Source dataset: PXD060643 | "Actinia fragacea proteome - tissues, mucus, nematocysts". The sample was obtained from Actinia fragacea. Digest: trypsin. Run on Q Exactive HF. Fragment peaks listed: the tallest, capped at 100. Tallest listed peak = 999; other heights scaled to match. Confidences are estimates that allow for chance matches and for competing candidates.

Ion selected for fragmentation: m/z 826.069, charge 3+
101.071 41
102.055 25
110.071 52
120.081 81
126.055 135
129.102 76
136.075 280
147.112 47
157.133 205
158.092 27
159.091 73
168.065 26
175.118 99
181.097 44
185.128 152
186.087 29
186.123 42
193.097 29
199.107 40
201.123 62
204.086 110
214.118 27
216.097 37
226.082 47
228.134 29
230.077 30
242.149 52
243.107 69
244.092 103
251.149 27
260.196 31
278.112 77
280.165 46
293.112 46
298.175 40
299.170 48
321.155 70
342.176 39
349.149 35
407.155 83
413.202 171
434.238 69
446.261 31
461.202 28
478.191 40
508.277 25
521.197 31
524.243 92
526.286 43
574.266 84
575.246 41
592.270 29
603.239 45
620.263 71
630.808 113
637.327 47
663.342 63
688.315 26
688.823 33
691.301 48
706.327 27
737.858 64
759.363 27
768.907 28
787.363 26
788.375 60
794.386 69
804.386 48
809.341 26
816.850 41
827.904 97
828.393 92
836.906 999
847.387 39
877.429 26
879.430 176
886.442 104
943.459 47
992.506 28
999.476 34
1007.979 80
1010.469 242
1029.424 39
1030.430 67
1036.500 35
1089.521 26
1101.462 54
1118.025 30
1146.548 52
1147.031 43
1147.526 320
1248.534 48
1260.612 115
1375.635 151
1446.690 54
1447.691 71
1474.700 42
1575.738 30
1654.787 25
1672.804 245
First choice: LAGGYENVPTVDIHMNQIGYER
P(correct): 99%
Chemical formula: C108H166N30O35S | Backbone bonds with an ion: 17 of 21 | Neutral mass: 2475.185 Da | Stretches of unproven order: L1-A2, N16-Q17, G19-E21
Peak assignments: imm Q (101.071), imm E (102.055), imm H (110.071), imm Y (136.075), a2 (157.133), y1-NH3 (158.092), y1 (175.118), internal PT-H2O (181.097), b2 (185.128), internal AGG (186.087), internal NV-CO (186.123), internal PT (199.107), internal TV (201.123), internal NV (214.118), internal EN-CO (216.097), internal EN-H2O (226.082), b3 (242.149), internal NQ (243.107), internal EN (244.092), internal IH (251.149), internal GGY (278.112), internal VPT-H2O (280.165), internal YE (293.112), internal VPT (298.175), b4 (299.170), internal AGGY (349.149), internal YEN (407.155), internal PTVD (413.202), y4 (524.243), internal PTVDI (526.286), y9^2+ (574.266), y10^2+ (630.808), y5 (637.327), internal PTVDIH (663.342), y11^2+ (688.315), y11^2+ 13C (688.823), y12^2+ (737.858), b8-NH3 (787.363), y13^2+ (788.375), b8 (804.386), y14-H2O^2+ (827.904), y14-NH3^2+ (828.393), y14^2+ (836.906), y15-H2O^2+ (877.429), y7 (879.430), y15^2+ (886.442), y16^2+ (943.459), y17-NH3^2+ (999.476), y17^2+ (1007.979), y8 (1010.469), y18^2+ (1089.521), y19^2+ (1118.025), y9 (1147.526), y10 (1260.612), y11 (1375.635), y12 (1474.700), y13 (1575.738), y14-H2O (1654.787), y14 (1672.804)